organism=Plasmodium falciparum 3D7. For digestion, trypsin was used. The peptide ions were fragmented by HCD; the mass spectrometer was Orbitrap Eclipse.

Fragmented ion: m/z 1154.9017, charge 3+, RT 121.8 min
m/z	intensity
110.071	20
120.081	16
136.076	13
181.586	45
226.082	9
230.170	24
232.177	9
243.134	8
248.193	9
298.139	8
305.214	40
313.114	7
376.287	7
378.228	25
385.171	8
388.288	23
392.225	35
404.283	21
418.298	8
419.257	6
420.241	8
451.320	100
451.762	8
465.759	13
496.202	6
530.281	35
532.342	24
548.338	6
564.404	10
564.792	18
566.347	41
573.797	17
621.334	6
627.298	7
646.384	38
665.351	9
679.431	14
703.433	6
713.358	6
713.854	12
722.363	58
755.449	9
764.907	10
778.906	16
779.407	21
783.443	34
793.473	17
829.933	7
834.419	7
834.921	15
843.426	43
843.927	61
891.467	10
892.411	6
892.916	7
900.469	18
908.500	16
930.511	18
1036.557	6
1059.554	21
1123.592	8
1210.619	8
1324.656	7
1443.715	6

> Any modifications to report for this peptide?
Yes, a TMTpro tag on the N-terminus, phosphorylation on S7 and a TMTpro tag on K24.

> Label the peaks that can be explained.
m/z 451.320: y1
m/z 566.347: y2
m/z 679.431: y3
m/z 793.473: y4
m/z 908.500: y5
m/z 1036.557: y6
m/z 1123.592: y7
m/z 1210.619: y8
m/z 1324.656: y9
m/z 404.283: b1
m/z 532.342: b2
m/z 646.384: b3
m/z 783.443: b4
m/z 392.225: b4(2+)
m/z 930.511: b5
m/z 465.759: b5(2+)
m/z 1059.554: b6
m/z 530.281: b6(2+)
m/z 892.411: b12(2+)
m/z 548.338: y2-18
m/z 891.467: y5-17
m/z 564.792: b7-98(2+)
m/z 621.334: b8-98(2+)
m/z 1443.715: b10-98
m/z 722.363: b10-98(2+)
m/z 778.906: b11-98(2+)
m/z 843.426: b12-98(2+)
m/z 376.287: a1
m/z 755.449: a4
m/z 243.134: int LE
m/z 110.071: imm H
m/z 120.081: imm F
m/z 305.214: tag ion
m/z 779.407: b11-98(2+) iso1
m/z 843.927: b12-98(2+) iso1
m/z 892.916: b12(2+) iso1

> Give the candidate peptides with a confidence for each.
[+304.2071]-VQNHFES[+79.9663]LSDLELLENSSQDNLDK[+304.2071]
Posterior probability: 85%
Runners-up: [+304.2071]-VQNHFESLS[+79.9663]DLELLENSSQDNLDK[+304.2071] (prob. 10%)

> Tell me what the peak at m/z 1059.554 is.
The identity of the m/z 1059.554 peak is b6: the first 6 residues (VQNHFE), charge 1+.

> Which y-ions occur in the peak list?
y1, y2, y3, y4, y5, y6, y7, y8 and y9.